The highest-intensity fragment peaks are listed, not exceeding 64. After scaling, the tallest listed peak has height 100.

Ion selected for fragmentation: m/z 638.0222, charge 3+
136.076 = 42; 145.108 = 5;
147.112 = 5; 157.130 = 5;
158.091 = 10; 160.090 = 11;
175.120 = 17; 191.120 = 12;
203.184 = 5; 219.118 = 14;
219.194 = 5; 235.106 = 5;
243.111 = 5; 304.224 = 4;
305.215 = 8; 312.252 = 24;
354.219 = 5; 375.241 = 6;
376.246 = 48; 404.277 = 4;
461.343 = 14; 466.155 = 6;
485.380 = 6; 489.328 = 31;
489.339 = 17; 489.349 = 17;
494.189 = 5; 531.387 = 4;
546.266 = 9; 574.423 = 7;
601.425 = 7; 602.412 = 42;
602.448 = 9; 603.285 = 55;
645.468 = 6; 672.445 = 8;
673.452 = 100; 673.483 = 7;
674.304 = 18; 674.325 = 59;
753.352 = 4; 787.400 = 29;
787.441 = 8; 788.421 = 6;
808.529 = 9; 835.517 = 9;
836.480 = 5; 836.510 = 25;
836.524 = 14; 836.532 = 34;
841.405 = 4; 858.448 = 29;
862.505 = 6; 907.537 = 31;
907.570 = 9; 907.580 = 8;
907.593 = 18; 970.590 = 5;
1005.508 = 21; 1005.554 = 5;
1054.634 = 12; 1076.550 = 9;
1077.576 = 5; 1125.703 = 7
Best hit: (+304.21)-ALLAYAFALAGNQER 99%
Calculated monoisotopic mass: 1911.0521 Da | Error: -3.8 ppm | Cleavages seen: 12 of 14 | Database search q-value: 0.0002 | Protein match: Alpha-2-macroglobulin (A2M, Q7SIH1) | Position in protein: 1185-1199 | Protein's organism: Bos taurus | Measured neutral mass: 1911.045 Da | Stretches of unproven order: N12-E14
Ion assignments: 175.120: y1, 546.266: y4, 603.285: y5, 674.325: y6, 787.400: y7, 858.448: y8, 1005.508: y9, 1076.550: y10, 376.246: b1, 489.339: b2, 602.412: b3, 673.452: b4, 836.524: b5, 907.570: b6, 1054.634: b7, 158.091: y1-NH3, 841.405: y8-NH3, 461.343: a2, 574.423: a3, 808.529: a5, 243.111: internal-NQ, 136.076: imm(Y), 305.215: tag ion

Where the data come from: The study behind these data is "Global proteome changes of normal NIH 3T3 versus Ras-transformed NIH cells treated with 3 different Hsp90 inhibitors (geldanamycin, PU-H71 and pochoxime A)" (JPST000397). Sampled organism(s): Mus musculus. Sample details: material: cultured fibroblast cells; time: 24 h treatment; medium: DMEM with 10% fetal bovine serum; mixed in run: normal NIH-3T3 and Ras-transformed NIH-3T3 cells treated with vehicle (DMSO), geldanamycin, PU-H71 or pochoxime A. Enzymatic digestion was performed using trypsin. The measurements were made on TripleTOF 5600.